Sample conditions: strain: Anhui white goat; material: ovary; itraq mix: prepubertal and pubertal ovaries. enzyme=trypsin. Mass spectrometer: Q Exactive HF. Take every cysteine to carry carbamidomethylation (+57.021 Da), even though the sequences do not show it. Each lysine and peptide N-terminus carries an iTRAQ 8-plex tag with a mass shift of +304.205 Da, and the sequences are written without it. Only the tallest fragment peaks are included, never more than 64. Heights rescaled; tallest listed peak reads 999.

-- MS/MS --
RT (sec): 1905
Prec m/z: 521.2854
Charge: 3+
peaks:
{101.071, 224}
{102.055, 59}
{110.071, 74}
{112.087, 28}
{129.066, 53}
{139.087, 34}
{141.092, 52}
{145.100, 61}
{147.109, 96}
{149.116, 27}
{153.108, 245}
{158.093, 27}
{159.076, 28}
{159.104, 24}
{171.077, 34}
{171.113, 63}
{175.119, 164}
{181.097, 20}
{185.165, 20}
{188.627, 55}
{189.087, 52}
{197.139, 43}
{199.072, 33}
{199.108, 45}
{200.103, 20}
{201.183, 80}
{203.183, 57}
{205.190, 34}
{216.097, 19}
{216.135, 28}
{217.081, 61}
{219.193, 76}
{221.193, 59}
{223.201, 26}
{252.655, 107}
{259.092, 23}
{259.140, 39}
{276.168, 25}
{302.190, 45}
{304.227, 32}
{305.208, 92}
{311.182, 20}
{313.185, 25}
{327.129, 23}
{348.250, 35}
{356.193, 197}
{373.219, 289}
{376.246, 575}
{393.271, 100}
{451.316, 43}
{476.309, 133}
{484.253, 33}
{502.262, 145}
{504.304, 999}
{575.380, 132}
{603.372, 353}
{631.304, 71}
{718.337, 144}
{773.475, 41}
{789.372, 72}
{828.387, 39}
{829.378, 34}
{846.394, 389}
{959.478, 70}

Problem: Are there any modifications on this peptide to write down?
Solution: No.

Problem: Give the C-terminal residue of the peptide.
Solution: Arginine, symbol R.

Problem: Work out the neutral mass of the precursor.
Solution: With 1.00728 as the proton mass, (m/z − 1.00728) × 3 = 1560.834 Da.

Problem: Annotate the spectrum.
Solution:
* 175.119 = y1
* 276.168 = y2
* 373.219 = y3
* 502.262 = y4
* 631.304 = y5
* 718.337 = y6
* 789.372 = y7
* 846.394 = y8
* 959.478 = y9
* 376.246 = b1
* 504.304 = b2
* 603.372 = b3
* 773.475 = b5
* 158.093 = y1-NH3
* 259.140 = y2-NH3
* 356.193 = y3-NH3
* 484.253 = y4-H2O
* 828.387 = y8-H2O
* 476.309 = a2
* 575.380 = a3
* 129.066 = int GA
* 159.076 = int AS
* 171.113 = int LG
* 181.097 = int PT-H2O
* 189.087 = int SE-CO
* 199.072 = int SE-H2O
* 199.108 = int PT
* 216.097 = int GAS
* 217.081 = int SE
* 259.092 = int EE
* 101.071 = imm(Q)
* 102.055 = imm(E)
* 112.087 = imm(R-NH3)

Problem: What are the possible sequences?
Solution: AQVLGASEEPTR
Estimated probability: 99%

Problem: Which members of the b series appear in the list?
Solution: b1, b2, b3 and b5.